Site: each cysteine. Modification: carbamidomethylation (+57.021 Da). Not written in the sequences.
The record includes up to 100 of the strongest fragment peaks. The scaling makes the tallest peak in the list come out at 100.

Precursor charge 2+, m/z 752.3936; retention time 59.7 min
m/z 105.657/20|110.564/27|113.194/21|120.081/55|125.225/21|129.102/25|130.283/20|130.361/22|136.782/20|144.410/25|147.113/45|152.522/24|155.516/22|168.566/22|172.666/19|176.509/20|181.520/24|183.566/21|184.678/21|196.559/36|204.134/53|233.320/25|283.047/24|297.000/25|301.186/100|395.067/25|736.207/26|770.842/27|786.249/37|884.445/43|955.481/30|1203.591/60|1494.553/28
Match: RLQEEIDATFPGK (0.90)
Modifications: none | Formula: C66H106N18O22 | Theoretical neutral mass: 1502.7729 Da | Mass error: -0.2 ppm | Bond coverage: 5 of 12 | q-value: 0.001 | From protein: Cytochrome P450 3A (LOC115579252, A0A671TWR0) | Position in protein: 341-353 | Species: Sparus aurata | Measured neutral mass: 1502.773 Da | Residues the ladder does not order: R1-D7, T9-F10
Fragment assignments: 120.08 = immonium F; 129.10 = y1-H2O; 147.11 = y1; 204.13 = y2; 301.19 = y3; 884.45 = b7; 955.48 = b8; 1203.59 = b10

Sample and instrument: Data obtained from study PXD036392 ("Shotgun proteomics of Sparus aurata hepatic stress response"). The sample was obtained from Sparus aurata. Recorded for this sample: material: liver; trial: overcrowding; time: 54 days. Proteolysis: trypsin. Which instrument? Q Exactive.